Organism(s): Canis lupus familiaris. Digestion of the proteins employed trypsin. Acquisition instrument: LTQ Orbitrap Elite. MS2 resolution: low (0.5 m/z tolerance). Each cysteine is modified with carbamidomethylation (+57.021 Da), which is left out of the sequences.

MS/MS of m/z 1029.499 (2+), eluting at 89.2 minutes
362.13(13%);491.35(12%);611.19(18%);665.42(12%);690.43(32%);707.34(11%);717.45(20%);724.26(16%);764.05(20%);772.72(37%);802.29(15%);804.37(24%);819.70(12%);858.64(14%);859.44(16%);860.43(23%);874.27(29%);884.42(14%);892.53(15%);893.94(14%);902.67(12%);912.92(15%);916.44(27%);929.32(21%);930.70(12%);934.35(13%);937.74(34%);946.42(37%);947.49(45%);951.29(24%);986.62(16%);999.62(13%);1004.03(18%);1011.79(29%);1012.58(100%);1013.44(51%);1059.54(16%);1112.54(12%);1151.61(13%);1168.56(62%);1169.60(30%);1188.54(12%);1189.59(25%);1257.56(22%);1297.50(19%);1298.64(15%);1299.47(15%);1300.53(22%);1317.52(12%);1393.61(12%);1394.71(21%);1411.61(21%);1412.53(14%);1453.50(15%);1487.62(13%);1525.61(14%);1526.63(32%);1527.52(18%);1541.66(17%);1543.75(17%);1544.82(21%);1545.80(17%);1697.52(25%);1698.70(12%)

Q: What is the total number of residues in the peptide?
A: Length: 20 residues.

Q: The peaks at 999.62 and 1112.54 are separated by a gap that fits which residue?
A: A residue mass of 113.08, that of leucine or isoleucine (L/I), matches the observed gap of 112.92.

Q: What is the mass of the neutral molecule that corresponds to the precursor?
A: Take the m/z, subtract 1.00728, multiply what remains by 2, and you get 2056.983 Da.

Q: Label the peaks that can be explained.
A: 665.42 y5; 802.29 y6 +H; 859.44 y7 +G; 946.42 y8 +S; 1059.54 y9 +L; 1188.54 y10 +E; 1543.75 y14; 772.72 y14(2+); 858.64 y16(2+) +GD; 937.74 y18(2+) +AS; 999.62 b11; 1112.54 b12 +L; 1393.61 b15 +SGH; 929.32 y8-17; 1411.61 y12-18; 1526.63 y14-17; 611.19 b8-18; 724.26 b9-18; 1412.53 y12-18+i; 1527.52 y14-17+i

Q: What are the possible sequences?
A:
#1 LAASGDGGLQELSGHFENQK | 99%

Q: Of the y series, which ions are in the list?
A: y5, y6, y7, y8, y9, y10, y14, y16 and y18.

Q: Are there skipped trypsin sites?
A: No, none.

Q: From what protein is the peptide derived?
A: Drebrin (DBN1, A0A8I3N7X4), residues 444 to 463 (not unique: other genes encoding it, 1).

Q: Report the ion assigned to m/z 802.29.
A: The peak at m/z 802.29 is assigned to y6, which represents the last 6 residues (HFENQK), charge 1+.